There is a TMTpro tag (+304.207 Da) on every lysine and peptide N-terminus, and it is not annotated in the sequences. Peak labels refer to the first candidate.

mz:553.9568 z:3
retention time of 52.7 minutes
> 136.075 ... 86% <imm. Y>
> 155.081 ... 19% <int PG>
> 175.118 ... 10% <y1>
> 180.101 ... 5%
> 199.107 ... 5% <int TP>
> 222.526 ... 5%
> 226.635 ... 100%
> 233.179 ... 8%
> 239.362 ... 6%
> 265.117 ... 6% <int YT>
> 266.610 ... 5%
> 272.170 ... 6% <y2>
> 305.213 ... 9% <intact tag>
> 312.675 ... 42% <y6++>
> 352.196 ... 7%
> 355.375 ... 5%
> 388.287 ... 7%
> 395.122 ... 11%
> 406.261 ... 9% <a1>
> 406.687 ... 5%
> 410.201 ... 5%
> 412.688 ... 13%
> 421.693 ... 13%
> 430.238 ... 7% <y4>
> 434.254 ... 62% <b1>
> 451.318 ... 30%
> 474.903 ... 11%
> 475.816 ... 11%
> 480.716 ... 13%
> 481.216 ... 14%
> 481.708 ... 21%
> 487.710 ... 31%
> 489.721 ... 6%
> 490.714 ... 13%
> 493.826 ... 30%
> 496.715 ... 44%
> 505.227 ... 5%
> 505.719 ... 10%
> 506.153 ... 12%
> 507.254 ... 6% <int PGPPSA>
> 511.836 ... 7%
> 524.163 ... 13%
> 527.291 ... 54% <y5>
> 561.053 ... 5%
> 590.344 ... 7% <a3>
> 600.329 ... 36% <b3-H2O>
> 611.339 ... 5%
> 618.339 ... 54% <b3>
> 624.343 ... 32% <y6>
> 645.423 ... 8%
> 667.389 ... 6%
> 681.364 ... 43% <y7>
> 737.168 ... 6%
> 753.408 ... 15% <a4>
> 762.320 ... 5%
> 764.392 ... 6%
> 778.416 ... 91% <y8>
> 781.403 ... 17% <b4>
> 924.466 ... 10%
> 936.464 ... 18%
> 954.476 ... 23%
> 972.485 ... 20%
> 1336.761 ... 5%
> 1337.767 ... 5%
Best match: EPSYTPGPPSAPR
Reliability: 0.99
PTMs: only the fixed ones | Precursor error: -6.2 ppm | Bond coverage: 10 of 12 | From protein: Titin (Ttn, A2ASS6) | Position in protein: 31126-31138

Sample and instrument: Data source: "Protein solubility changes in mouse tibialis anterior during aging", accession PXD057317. The sample was sourced from Mus musculus. The study examines age-related changes in protein solubility (the insoluble proteome) in mouse tibialis anterior muscle. Soluble and insoluble tissue fractions from mice of different ages were labelled with 18-plex TMT, pooled, and fractionated before LC-MS/MS. Sample details: material: tibialis anterior muscle; fraction: 42. Cleavage enzyme: trypsin. Peptides were fragmented with HCD and the spectra were recorded on Orbitrap Exploris 480.